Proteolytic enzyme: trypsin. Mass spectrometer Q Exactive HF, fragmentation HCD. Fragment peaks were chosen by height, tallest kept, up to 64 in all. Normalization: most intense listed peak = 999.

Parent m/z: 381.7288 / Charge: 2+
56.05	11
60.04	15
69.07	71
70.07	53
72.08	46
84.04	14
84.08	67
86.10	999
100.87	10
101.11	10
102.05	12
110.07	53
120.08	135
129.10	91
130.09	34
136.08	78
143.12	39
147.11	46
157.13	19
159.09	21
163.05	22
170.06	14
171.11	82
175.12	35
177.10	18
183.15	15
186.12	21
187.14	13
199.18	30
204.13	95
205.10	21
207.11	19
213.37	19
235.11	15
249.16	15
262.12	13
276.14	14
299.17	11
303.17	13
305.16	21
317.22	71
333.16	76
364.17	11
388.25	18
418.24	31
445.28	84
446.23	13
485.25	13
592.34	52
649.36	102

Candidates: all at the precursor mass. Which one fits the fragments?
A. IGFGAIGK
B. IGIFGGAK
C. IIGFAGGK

Final answer: A, IGFGAIGK. Number of matched b and y ions: 9 for A, 4 for B and 3 for C.

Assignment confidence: very strong, 99%
Fragment ions: 86.10 is Imm-L/I, 120.08 is Imm-F, 649.36 is y7, 204.13 is y2, 129.10 is y1-H2O, 445.28 is y5, 171.11 is b2, 333.16 is int(GFGA), 317.22 is y3, 84.08 is Imm-K-NH3, 592.34 is y6, 147.11 is y1, 143.12 is a2, 130.09 is y1-NH3, 418.24 is a5, 186.12 is y2-H2O, 205.10 is int(GF), 388.25 is y4, 177.10 is int(GF-CO), 276.14 is int(FGA), 446.23 is b5, 262.12 is int(GFG), 299.17 is int(GAIG), 101.11 is Imm-K